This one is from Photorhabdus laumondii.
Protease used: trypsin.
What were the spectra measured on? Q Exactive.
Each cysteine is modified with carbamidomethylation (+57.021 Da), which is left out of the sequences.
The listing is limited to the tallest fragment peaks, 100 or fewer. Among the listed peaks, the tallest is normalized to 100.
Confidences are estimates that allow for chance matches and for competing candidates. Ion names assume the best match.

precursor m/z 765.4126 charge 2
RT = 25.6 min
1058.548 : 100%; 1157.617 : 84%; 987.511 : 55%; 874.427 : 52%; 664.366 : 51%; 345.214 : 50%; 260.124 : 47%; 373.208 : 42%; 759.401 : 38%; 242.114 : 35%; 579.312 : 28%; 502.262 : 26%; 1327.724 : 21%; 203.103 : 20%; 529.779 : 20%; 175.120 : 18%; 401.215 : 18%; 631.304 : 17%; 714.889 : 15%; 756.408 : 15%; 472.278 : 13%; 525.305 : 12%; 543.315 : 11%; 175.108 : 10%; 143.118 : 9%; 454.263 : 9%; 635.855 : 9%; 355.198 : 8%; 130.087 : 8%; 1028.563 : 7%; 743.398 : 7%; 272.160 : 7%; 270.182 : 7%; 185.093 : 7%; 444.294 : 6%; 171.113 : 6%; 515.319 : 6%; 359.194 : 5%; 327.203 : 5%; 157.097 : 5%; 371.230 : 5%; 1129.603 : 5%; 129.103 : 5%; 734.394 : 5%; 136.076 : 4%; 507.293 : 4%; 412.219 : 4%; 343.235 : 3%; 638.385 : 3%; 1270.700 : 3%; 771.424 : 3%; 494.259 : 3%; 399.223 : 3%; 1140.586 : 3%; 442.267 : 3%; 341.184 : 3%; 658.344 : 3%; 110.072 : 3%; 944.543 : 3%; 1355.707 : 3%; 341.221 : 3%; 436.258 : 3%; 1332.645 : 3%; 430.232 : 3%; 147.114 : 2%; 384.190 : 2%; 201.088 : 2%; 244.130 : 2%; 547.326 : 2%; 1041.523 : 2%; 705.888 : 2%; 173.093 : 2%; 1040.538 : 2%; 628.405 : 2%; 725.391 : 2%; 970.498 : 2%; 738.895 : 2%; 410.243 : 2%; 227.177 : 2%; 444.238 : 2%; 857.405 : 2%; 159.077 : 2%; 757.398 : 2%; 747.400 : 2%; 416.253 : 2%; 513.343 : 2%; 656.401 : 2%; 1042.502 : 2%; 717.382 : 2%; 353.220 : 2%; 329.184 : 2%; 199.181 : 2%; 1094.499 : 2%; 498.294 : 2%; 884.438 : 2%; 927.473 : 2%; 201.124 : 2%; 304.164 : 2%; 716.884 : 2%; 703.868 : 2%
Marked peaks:
1058.548  y9+
1157.617  y10+
987.511  y8+
874.427  y7+
664.366  y12++
345.214  a4+
260.124  b3+
373.208  b4+
759.401  y6+
242.114  b3-H2O+
579.312  y10++
502.262  y4+
1327.724  y12+
203.103  b2+
529.779  y9++
175.120  y1+
401.215  y3+
631.304  y5+
714.889  y13++
756.408  parent-H2O++
472.278  b5+
525.305  b6-H2O+
543.315  b6+
175.108  a2+
143.118  int. GI-CO
454.263  b5-H2O+
635.855  y11++
355.198  b4-H2O+
1028.563  b10+
272.160  int. TGI
270.182  int. GIV
185.093  b2-H2O+
171.113  int. GI
515.319  a6+
359.194  int. KET
371.230  int. TGIV
1129.603  b11+
638.385  b7-H2O+
1270.700  y11+
771.424  b8+
494.259  y8++
399.223  int. VALD
1140.586  y10-NH3+
341.184  int. KET-H2O
1355.707  b13+
341.221  int. GIVA
384.190  y3-NH3+
244.130  int. DK
1041.523  y9-NH3+
705.888  y13-H2O++
1040.538  y9-H2O+
628.405  a7+
857.405  y7-NH3+
159.077  int. TG
656.401  b7+
304.164  y2+
Suggested sequence: TTGIVALDKETPER, firm, 99%
Modified residues: none
Formula: C65H112N18O24
Calculated monoisotopic mass: 1528.8097 Da
Matched intensity: 88%
Cleavages seen: 13 of 13
Source protein: ATP-grasp domain-containing protein (GPY51_02715, A0A6L9JJH0)
Protein's organism: Photorhabdus laumondii